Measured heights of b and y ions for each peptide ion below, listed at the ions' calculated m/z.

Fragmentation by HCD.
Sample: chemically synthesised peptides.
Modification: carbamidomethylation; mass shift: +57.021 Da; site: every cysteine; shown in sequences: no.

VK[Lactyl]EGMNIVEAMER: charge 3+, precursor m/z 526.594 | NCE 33
175.1190 18 y1+
300.1918 15 b2+
304.1616 5 y2+
366.1733 2 b6++
429.2344 8 b3+
435.2020 9 y3+
486.2558 13 b4+
506.2391 42 y4+
635.2817 100 y5+
731.3392 36 b6+
734.3502 50 y6+
844.4233 13 b7+
847.4342 3 y7+

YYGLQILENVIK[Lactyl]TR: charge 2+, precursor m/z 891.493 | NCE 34
175.1190 19 y1+
276.1666 13 y2+
327.1339 30 b2+
384.1554 64 b3+
476.2827 22 y3+
497.2395 7 b4+
589.3668 22 y4+
625.2980 7 b5+
643.3774 1 y10++
688.4352 11 y5+
738.3821 5 b6+
802.4781 33 y6+
851.4662 1 b7+
931.5207 55 y7+
1044.6047 100 y8+
1157.6888 65 y9+
1193.6201 1 b10+
1285.7474 47 y10+
1398.8315 6 y11+
1455.8529 28 y12+

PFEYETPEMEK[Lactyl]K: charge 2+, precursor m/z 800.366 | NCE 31
147.1128 39 y1+
245.1284 100 b2+
347.2289 44 y2+
374.1711 53 b3+
476.2715 20 y3+
532.2524 1 y8++
537.2344 30 b4+
607.3120 23 y4+
666.2770 2 b5+
678.3054 8 y10++
736.3546 10 y5+
767.3246 15 b6+
833.4073 78 y6+
864.3774 1 b7+
934.4550 26 y7+
993.4200 3 b8+
1063.4976 40 y8+
1226.5609 20 y9+
1355.6035 20 y10+
1453.6191 2 b11+
1502.6720 4 y11+

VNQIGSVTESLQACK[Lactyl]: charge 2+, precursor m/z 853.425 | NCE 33
214.1186 37 b2+
342.1772 100 b3+
455.2613 5 b4+
1251.5885 19 y11+

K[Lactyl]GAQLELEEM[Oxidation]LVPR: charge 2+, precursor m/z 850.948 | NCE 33
175.1190 17 y1+
258.1448 100 b2+
272.1717 2 y2+
329.1819 11 b3+
457.2405 3 b4+
566.2894 3 y9++
570.3246 7 b5+
699.3672 5 b6+
889.4448 2 y7+
941.4938 10 b8+
1070.5364 8 b9+

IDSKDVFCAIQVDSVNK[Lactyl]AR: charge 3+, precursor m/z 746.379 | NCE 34
175.1190 18 y1+
229.1183 4 b2+
246.1561 9 y2+
444.2453 3 b4+
446.2722 8 y3+
560.3151 19 y4+
746.4155 100 y6+
1032.0093 3 b18++